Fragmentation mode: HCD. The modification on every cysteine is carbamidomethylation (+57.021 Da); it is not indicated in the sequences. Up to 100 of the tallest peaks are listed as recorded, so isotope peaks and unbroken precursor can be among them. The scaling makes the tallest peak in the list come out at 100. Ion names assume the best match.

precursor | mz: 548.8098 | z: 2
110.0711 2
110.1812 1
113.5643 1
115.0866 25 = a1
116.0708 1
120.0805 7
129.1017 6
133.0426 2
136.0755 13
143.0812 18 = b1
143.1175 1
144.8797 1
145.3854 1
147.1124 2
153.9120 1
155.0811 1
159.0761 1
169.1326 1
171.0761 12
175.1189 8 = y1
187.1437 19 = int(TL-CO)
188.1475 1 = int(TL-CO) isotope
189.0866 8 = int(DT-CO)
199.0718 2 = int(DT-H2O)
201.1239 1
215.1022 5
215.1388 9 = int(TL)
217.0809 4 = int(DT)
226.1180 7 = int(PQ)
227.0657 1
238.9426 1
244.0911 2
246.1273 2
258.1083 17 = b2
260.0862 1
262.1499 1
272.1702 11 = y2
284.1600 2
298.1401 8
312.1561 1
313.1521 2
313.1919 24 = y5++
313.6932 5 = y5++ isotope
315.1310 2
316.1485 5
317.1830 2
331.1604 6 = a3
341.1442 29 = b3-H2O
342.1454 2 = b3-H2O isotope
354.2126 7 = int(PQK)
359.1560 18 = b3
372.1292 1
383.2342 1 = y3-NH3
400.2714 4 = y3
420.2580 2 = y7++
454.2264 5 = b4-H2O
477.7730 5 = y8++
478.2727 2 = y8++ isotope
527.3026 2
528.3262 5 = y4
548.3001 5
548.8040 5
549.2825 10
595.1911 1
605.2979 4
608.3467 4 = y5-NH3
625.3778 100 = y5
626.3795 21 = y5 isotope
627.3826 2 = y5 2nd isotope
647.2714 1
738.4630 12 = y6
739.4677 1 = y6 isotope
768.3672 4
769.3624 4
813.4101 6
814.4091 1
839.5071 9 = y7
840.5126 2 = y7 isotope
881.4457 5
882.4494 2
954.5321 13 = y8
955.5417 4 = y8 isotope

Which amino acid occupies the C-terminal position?
Arginine, i.e. R.

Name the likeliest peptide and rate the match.
* (carb)-VDTLPQKPR [secure]

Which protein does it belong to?
Uteroglobin (SCGB1A1, P11684), residues 66 to 74.

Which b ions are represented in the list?
b1, b2 and b3.

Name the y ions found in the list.
y1, y2, y3, y4, y5, y6, y7 and y8.

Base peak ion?
The ion at m/z 625.3778 is y5, corresponding to the last 5 residues (PQKPR), charge 1+.